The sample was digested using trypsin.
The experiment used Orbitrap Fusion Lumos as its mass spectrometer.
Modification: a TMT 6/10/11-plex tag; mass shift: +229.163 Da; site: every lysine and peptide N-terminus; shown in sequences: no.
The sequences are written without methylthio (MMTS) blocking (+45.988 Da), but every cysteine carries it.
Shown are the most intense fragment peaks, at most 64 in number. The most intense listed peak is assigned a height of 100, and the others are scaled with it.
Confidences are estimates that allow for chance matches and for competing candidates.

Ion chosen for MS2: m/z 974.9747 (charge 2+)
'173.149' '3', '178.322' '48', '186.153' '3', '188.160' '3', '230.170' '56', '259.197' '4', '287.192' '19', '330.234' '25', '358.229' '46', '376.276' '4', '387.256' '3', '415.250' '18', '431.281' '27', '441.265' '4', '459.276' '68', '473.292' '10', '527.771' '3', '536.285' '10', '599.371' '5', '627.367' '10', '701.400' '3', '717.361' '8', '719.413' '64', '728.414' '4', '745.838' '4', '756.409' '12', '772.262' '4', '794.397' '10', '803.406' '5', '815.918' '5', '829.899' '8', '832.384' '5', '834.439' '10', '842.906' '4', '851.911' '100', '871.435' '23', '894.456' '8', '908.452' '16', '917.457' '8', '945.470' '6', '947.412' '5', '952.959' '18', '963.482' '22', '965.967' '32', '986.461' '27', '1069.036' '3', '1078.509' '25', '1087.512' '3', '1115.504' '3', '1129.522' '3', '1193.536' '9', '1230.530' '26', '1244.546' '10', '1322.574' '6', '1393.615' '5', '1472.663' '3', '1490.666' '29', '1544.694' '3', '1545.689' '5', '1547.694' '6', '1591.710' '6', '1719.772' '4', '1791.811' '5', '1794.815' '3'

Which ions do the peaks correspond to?
719.413 -> y4+, 834.439 -> y5+, 963.482 -> y6+, 1078.509 -> y7+, 1193.536 -> y8+, 1322.574 -> y9+, 1393.615 -> y10+, 1490.666 -> y11+, 745.838 -> y11++, 1591.710 -> y12+, 287.192 -> b1+, 358.229 -> b2+, 459.276 -> b3+, 627.367 -> b5+, 756.409 -> b6+, 871.435 -> b7+, 986.461 -> b8+, 1115.504 -> b9+, 1230.530 -> b10+, 794.397 -> b11++, 851.911 -> b12++, 908.452 -> b13++, 701.400 -> y4-H2O+, 945.470 -> y6-H2O+, 1472.663 -> y11-H2O+, 441.265 -> b3-H2O+, 842.906 -> b12-H2O++, 259.197 -> a1+, 330.234 -> a2+, 431.281 -> a3+, 599.371 -> a5+, 728.414 -> a6+, 1087.512 -> a9+, 965.967 -> precursor-H2O++, 473.292 -> internal DK, 717.361 -> internal DEDK, 230.170 -> whole tag

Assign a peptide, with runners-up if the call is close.
GATPAEDDEDKDID - very high

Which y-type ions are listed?
y4, y5, y6, y7, y8, y9, y10, y11 and y12.

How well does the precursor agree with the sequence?
The deviation from the calculated m/z of 974.9730 is +1.7 ppm.

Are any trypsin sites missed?
No cut occurred after K11, so the count is 1.